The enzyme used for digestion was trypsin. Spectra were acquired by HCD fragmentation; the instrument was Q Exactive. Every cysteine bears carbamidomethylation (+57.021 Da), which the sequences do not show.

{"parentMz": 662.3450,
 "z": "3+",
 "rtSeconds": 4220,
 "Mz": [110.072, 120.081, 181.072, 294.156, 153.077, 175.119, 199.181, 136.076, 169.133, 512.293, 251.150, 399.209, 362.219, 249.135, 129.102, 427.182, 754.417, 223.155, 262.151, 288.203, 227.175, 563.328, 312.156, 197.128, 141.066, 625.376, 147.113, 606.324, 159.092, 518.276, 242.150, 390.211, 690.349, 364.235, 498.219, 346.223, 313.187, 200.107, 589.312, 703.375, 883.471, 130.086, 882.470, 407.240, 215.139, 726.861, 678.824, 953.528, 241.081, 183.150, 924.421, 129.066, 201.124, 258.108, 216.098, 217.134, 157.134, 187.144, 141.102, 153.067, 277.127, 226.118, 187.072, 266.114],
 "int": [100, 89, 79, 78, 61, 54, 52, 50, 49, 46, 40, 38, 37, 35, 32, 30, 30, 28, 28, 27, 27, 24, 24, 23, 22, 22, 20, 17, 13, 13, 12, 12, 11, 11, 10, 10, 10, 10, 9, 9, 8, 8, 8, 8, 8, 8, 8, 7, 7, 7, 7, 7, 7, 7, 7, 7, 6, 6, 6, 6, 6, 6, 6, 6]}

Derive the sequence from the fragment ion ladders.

Precursor m/z 662.3450, charge 3+, neutral mass 1984.013 Da.

y ions in order from the C-terminus, measured from water plus a proton (19.018):
y1 175.119: +156.101 = R
y2 262.151: +87.032 = S
y3 399.209: +137.058 = H
y4 512.293: +113.084 = L/I
y5 625.376: +113.083 = L/I
y6 754.417: +129.041 = E
y7 882.470: +128.053 = Q
Subtracting the last y ion from MH+: 1102.55 = an open gap

b series, N-terminal residue first, counted from a proton (1.007):
b1 181.072: +180.065 = H with the terminal +43.01
b2 294.156: +113.084 = L/I
b3 407.240: +113.084 = L/I
b5 606.324: +199.084 = possibly A + Q
b6 703.375: +97.051 = P

Across the two ladders, b 703.375 to the complement of y 882.470: 400.18 = an open gap

That gives (+43.01)-HLL[gap 199.084]P[gap 400.18]QELLHSR; these steps do not settle the rest. Read L as L or I.

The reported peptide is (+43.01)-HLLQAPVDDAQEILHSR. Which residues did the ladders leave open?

199.084 = QA (calculated 199.096)
400.18 = VDDA (calculated 400.159)
Total: 1984.013 Da calculated, 1984.013 Da from the precursor.

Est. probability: 90%
Labelled peaks:
ion	m/z
imm. H	110.072
b(1)	181.072
b(2)	294.156
a(1)	153.077
y(1)	175.119
int LL-CO	199.181
int PV-CO	169.133
y(4)	512.293
int LH	251.150
y(3)	399.209
int PVDD	427.182
y(6)	754.417
int LH-CO	223.155
y(2)	262.151
int LL	227.175
int PVD	312.156
int PV	197.128
y(5)	625.376
b(5)	606.324
b(4)-NH3	518.276
int LQ	242.150
y(12)^2	690.349
int ILH	364.235
int PVDDA	498.219
y(5)^2	313.187
y(3)^2	200.107
b(5)-NH3	589.312
b(6)	703.375
y(7)+i	883.471
y(7)	882.470
b(3)	407.240
y(8)	953.528
int QE	258.108
int DA	187.072